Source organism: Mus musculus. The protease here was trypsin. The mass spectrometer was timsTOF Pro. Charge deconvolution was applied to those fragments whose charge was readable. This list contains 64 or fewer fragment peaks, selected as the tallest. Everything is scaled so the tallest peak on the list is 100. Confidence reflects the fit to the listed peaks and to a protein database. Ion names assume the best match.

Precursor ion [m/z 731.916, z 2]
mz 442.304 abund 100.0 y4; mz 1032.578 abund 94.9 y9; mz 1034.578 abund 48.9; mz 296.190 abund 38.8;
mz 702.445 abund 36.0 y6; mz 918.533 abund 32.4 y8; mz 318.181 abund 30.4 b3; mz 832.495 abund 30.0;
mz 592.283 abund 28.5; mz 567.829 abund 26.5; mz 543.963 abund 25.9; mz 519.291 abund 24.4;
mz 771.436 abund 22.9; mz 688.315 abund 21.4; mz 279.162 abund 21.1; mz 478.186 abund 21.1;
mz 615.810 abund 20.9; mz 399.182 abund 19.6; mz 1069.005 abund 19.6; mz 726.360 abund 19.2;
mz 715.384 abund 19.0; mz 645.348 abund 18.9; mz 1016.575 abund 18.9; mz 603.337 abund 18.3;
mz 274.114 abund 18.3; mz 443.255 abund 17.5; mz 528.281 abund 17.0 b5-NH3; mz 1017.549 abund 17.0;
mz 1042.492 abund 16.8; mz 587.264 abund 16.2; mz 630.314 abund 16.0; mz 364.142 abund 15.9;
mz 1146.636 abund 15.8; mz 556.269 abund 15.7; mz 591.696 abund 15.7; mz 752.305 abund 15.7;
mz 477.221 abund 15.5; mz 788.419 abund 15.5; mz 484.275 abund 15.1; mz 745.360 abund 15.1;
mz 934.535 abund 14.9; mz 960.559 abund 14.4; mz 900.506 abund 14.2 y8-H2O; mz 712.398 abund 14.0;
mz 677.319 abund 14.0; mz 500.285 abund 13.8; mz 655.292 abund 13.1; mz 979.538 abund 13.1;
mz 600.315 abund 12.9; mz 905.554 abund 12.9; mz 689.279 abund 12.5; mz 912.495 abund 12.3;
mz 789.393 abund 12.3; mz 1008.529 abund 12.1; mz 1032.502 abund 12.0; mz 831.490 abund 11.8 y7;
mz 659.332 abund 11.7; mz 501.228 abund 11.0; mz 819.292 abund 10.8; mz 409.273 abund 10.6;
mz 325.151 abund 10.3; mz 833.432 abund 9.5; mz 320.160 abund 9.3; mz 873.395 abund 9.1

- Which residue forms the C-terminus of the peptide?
  K = lysine.

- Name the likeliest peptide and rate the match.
  GLFINSEFLPVVK
Probability correct: 0.99